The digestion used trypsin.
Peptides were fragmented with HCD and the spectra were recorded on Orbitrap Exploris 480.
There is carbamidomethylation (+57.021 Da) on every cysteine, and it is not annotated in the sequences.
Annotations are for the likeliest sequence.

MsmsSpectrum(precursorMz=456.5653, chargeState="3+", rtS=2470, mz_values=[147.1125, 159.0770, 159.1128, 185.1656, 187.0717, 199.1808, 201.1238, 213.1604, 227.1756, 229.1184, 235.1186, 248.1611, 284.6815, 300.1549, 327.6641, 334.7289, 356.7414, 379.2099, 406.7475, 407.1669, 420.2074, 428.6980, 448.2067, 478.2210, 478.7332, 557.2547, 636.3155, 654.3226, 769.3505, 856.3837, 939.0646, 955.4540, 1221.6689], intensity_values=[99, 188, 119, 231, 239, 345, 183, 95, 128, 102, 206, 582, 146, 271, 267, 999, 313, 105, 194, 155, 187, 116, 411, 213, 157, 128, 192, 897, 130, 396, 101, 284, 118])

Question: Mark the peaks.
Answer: 147.1125 (y1), 248.1611 (y2), 420.2074 (y4), 654.3226 (y6), 327.6641 (y6++), 769.3505 (y7), 856.3837 (y8), 428.6980 (y8++), 955.4540 (y9), 478.2210 (y9++), 187.0717 (b2), 300.1549 (b3), 636.3155 (y6-H2O), 159.0770 (a2), 185.1656 (internal-IV-CO), 199.1808 (internal-LI-CO), 201.1238 (internal-DL-CO), 213.1604 (internal-IV), 227.1756 (internal-LI), 229.1184 (internal-DL), 235.1186 (internal-PH), 407.1669 (internal-DPHG)

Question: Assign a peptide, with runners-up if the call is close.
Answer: ADLIVSDPHGDTK
Confidence: very high, 99%

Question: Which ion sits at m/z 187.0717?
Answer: Peak m/z 187.0717 -> b2: the first 2 residues (AD), charge 1+.

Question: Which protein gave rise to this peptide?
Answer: Protein NDRG3 (BV898_15405, A0A9X6NDY5, Hypsibius exemplaris), residues 13 to 25.

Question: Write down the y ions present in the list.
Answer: y1, y2, y4, y6, y7, y8 and y9.

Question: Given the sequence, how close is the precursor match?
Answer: A theoretical m/z of 456.5649 puts the error at +0.9 ppm.